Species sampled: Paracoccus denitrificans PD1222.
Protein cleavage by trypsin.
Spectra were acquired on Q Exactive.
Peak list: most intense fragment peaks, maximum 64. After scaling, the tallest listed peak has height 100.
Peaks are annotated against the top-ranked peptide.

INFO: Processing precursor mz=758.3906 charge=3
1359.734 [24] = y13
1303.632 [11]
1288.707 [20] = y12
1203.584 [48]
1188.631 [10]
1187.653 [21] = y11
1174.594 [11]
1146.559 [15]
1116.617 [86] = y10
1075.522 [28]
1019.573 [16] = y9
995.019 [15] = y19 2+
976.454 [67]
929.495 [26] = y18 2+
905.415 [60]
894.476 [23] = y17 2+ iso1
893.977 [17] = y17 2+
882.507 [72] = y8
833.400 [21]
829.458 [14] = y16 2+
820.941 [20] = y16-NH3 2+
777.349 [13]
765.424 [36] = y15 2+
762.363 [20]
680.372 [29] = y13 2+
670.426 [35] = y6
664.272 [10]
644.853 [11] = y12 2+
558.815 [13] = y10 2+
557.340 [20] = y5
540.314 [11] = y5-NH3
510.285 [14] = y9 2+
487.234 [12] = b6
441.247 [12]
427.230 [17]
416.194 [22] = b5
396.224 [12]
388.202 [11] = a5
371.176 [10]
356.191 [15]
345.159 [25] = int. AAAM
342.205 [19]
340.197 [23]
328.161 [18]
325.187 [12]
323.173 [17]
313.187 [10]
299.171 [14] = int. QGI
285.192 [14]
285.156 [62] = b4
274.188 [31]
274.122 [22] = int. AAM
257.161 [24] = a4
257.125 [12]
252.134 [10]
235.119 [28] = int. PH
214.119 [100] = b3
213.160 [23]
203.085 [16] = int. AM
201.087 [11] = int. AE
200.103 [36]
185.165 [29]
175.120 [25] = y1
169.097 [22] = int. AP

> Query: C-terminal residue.
That is arginine (R).

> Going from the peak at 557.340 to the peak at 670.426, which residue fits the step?
Gap: 113.086 | Match: leucine or isoleucine (L/I) | Residue mass: 113.084

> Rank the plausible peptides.
AAAAMAEQGIATAPHPDLPTALR [very likely, 90%]

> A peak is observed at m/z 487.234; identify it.
Identity of m/z 487.234: b6 - the first 6 residues (AAAAMA), charge 1+.

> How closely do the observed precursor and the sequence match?
The mass error is -5.9 ppm, as the calculated m/z is 758.3951.

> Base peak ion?
m/z: 214.119 | Ion: b3 | Description: the first 3 residues (AAA), charge 1+

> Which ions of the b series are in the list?
b3, b4, b5 and b6.